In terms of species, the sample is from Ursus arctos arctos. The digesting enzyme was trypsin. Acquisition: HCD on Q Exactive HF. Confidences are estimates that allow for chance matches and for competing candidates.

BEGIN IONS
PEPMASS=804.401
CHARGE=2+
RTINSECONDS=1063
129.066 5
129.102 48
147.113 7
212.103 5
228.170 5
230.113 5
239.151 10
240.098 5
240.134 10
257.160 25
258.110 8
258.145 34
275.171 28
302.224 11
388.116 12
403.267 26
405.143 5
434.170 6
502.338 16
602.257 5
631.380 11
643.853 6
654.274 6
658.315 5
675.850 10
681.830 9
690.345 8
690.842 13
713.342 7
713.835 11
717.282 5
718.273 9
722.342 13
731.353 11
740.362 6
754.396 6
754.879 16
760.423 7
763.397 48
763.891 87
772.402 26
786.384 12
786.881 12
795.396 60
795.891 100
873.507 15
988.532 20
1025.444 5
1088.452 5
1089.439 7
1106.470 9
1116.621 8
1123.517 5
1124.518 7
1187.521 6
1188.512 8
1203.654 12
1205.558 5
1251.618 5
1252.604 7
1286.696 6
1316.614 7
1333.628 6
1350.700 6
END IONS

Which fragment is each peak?
147.113 is y1 +K, 275.171 is y2 +Q, 403.267 is y3 +K, 502.338 is y4 +V, 631.380 is y5 +E, 760.423 is y6 +E, 873.507 is y7 +L, 988.532 is y8 +D, 1116.621 is y9 +K, 1203.654 is y10 +S, 1350.700 is y11 +M(ox), 675.850 is y11 2+, 740.362 is y12 2+ +E, 258.110 is b2 +QE, 405.143 is b3 +M(ox), 1106.470 is b9, 1205.558 is b10 +V, 1333.628 is b11 +K, 731.353 is b12 2+ +Q, 129.102 is y1-H2O, 257.160 is y2-H2O, 258.145 is y2-NH3, 1286.696 is y11-CH4SO, 643.853 is y11-CH4SO 2+, 240.098 is b2-H2O, 388.116 is b3-NH3, 602.257 is b5-H2O, 717.282 is b6-H2O, 718.273 is b6-NH3, 1088.452 is b9-H2O, 1089.439 is b9-NH3, 1187.521 is b10-H2O, 1188.512 is b10-NH3, 1316.614 is b11-NH3, 658.315 is b11-H2O 2+, 722.342 is b12-H2O 2+, 230.113 is a2, 772.402 is precursor-CH4SO 2+, 795.396 is precursor-H2O 2+, 795.891 is precursor-NH3 2+, 228.170 is int. VK

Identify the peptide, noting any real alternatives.
* QEM(ox)SKDLEEVKQK - 0.99

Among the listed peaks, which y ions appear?
y1, y2, y3, y4, y5, y6, y7, y8, y9, y10, y11 and y12.

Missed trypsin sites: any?
The missed-cleavage count is 2, with no cut after K5 and K11.